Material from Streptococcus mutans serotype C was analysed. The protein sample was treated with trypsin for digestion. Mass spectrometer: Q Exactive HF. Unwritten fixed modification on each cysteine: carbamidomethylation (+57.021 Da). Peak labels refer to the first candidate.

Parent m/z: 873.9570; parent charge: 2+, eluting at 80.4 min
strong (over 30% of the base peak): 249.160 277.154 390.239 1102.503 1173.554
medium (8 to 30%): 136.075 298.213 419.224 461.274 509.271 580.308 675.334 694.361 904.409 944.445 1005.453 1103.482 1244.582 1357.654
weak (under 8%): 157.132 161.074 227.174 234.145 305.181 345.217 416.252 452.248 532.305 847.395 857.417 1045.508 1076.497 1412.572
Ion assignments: y2 +SK (234.145); y3 +A (305.181); y4 +F (452.248); y5 +G (509.271); y6 +A (580.308); y7 +N (694.361); y8 +Y (857.417); y9 +S (944.445); y10 +T (1045.508); y11 +G (1102.503); y12 +A (1173.554); y13 +A (1244.582); y14 +L (1357.654); b2 +IY (277.154); b3 +I (390.239); a2 (249.160); internal-IL (227.174); internal-ILA (298.213); internal-YILA (461.274); imm Y (136.075)
Likeliest peptide: IYILAAGTSYNAGFASK
Certainty: 99%
Mods: none
Mass error: +0.3 ppm
Explained intensity: 80%
Cleavages seen: 14 of 16
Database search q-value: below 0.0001
Source protein: Glutamine--fructose-6-phosphate aminotransferase [isomerizing] (glmS, Q8DTY0)
Position in protein: 294-310
Order taken from the database: I1-Y2, S16-K17